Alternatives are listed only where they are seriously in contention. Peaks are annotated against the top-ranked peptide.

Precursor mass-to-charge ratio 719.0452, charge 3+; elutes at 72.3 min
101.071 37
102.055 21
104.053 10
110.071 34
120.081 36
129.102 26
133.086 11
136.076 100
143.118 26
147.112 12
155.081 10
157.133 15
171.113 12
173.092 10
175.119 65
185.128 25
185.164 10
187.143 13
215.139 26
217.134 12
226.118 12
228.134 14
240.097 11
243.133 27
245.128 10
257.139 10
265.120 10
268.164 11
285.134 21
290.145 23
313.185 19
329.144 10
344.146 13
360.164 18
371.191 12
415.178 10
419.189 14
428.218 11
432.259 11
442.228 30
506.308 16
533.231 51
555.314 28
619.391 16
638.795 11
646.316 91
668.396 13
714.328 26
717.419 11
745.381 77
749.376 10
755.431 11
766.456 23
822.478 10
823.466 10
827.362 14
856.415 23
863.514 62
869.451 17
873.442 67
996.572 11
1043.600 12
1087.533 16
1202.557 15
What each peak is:
- y1+ +R, 175.119
- y2+ +D, 290.145
- y3+ +E, 419.189
- y4+ +N, 533.231
- y5+ +L, 646.316
- y6+ +V, 745.381
- y7+ +Q, 873.442
- y9+ +DV, 1087.533
- y10+ +D, 1202.557
- b2+ +LE, 243.133
- b3+ +Q, 371.191
- b4+ +A, 442.228
- b5+ +I, 555.314
- b6+ +L, 668.396
- y7-NH3+, 856.415
- y7-H2O++, 428.218
- b8-H2O+, 822.478
- a2+, 215.139
- int TA-H2O, 155.081
- int AI-CO, 157.133
- int TA, 173.092
- int AI, 185.128
- int VQ, 228.134
- int QAI, 313.185
- int EQA, 329.144
- int LDD, 344.146
- int ALDD, 415.178
- imm. Q, 101.071
- imm. E, 102.055
Putative peptide: LEQAILTALDDVQVLNEDR
Match probability: 99%
Other possibilities: none found
Calculated monoisotopic mass: 2154.1168 Da | Precursor mass error: -1.4 ppm | Matched intensity: 54% | Measured neutral mass: 2154.114 Da

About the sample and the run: Protease: trypsin.